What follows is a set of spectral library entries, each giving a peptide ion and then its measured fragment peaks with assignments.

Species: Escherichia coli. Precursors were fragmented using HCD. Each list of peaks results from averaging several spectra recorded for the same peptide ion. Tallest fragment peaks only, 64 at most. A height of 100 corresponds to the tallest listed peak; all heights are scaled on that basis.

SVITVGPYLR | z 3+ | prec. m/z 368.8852
<peaks>
mz[84.045]=6
mz[84.082]=8
mz[86.097]=100 = imm(L/I)
mz[87.056]=6
mz[101.072]=4
mz[110.072]=6
mz[114.092]=5
mz[116.071]=25
mz[120.081]=19
mz[127.087]=11 = internal GP-28
mz[129.103]=7
mz[130.066]=11
mz[136.076]=10 = imm(Y)
mz[141.103]=5
mz[142.123]=4
mz[147.113]=5
mz[149.045]=11
mz[155.082]=9 = internal GP
mz[157.134]=16
mz[159.113]=55 = a2
mz[167.056]=14
mz[169.098]=9 = b2-18
mz[173.129]=10 = internal TV-28
mz[175.120]=24 = y1
mz[183.113]=5 = internal TV-18
mz[183.150]=10
mz[185.129]=41
mz[185.166]=4
mz[187.108]=20 = b2
mz[187.144]=8 = internal IT-28
mz[197.129]=12 = internal IT-18
mz[200.632]=4
mz[201.124]=8 = internal TV
mz[211.145]=12
mz[215.139]=12 = internal IT
mz[217.134]=10
mz[229.155]=5
mz[233.129]=4
mz[244.130]=4
mz[245.130]=6
mz[251.151]=5
mz[256.166]=10
mz[270.145]=4
mz[271.177]=4 = y2-17
mz[274.664]=18 = y4^2
mz[280.203]=7
mz[283.141]=14
mz[288.204]=14 = y2
mz[299.062]=17
mz[300.193]=6 = b3
mz[310.149]=11
mz[327.078]=14
mz[333.153]=23
mz[341.220]=4
mz[358.203]=10
mz[383.229]=6 = b4-18
mz[401.240]=8 = b4
mz[451.267]=33 = y3
mz[492.293]=10
mz[548.320]=19 = y4
mz[605.342]=25 = y5
mz[639.368]=11
mz[704.410]=12 = y6
mz[805.458]=8 = y7
</peaks>
ID confidence: secure

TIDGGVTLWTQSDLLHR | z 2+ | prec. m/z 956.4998
<peaks>
mz[120.081]=13
mz[129.102]=14
mz[136.076]=12
mz[143.118]=7
mz[147.113]=9
mz[159.092]=13 = imm(W)
mz[169.134]=10
mz[175.119]=51 = y1
mz[183.113]=5 = internal VT-18
mz[187.144]=100 = a2
mz[197.129]=10 = b2-18
mz[201.124]=11 = internal VT
mz[214.119]=7 = internal GGV
mz[215.139]=24 = b2
mz[216.098]=6 = internal QS
mz[230.077]=23 = internal DGG
mz[241.192]=7
mz[258.145]=7 = internal GVT
mz[269.186]=7
mz[297.156]=10
mz[301.151]=13
mz[312.180]=22 = y2
mz[313.115]=19 = internal QSD-18
mz[315.167]=9 = internal GGVT
mz[329.146]=15 = internal DGGV
mz[330.166]=10 = b3
mz[331.125]=14 = internal QSD
mz[397.208]=5
mz[398.204]=6
mz[412.183]=25
mz[425.263]=13 = y3
mz[426.199]=21 = b5-18
mz[430.194]=17
mz[444.210]=9 = b5
mz[497.272]=7
mz[515.283]=11
mz[525.268]=17 = b6-18
mz[527.247]=5
mz[538.347]=42 = y4
mz[608.306]=10
mz[626.317]=13 = b7-18
mz[644.326]=7 = b7
mz[653.373]=8 = y5
mz[740.406]=22 = y6
mz[851.440]=6 = y7-17
mz[868.466]=24 = y7
mz[925.484]=5 = b9-18
mz[969.513]=70 = y8
mz[1138.573]=8 = y9-17
mz[1155.592]=89 = y9
mz[1268.677]=37 = y10
mz[1369.725]=60 = y11
mz[1468.792]=6 = y12
mz[1582.833]=9 = y14
mz[1697.865]=17 = y15
</peaks>
ID confidence: secure